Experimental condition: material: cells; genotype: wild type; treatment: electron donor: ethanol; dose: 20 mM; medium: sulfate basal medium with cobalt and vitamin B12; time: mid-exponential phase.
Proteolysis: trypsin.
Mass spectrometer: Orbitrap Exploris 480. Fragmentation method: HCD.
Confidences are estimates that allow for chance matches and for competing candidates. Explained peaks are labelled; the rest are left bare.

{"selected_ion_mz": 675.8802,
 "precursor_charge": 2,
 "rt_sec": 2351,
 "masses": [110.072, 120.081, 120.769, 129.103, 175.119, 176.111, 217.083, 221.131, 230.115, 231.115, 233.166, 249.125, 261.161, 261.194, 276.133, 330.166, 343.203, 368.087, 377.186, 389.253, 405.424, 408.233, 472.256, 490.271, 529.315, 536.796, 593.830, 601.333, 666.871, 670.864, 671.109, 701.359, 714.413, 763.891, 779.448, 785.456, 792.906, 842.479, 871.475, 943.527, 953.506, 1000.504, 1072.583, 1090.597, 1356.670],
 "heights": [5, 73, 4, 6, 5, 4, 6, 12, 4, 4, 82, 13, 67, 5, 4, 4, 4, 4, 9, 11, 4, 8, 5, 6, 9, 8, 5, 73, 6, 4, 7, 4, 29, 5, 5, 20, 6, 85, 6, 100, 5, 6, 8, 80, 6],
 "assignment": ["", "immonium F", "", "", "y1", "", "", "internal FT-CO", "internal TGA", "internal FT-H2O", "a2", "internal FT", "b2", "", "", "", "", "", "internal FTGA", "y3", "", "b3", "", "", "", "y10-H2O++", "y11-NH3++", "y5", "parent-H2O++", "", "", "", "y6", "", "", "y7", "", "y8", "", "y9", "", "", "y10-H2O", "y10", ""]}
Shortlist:
* FLFTGALPDLTR - 99%
PTMs: none; Calculated mass: 1349.7343 Da; Mass error: +8.5 ppm; Intensity explained: 85%; Cleavages seen: 8 of 11; Protein match: DNA ligase (ligA, A0A4P6HS16); Precursor neutral mass: 1349.746 Da; Stretches of unproven order: F1-L2, P8-D9, L10-T11
Likely also present: TDIAVAVVDAAEGLGDPERK, charge 3, m/z 676.02; its peaks: 217.083 [b2]; 330.166 [b3]; 529.315 [y4]; 701.359 [y6]; 1000.504 [y9]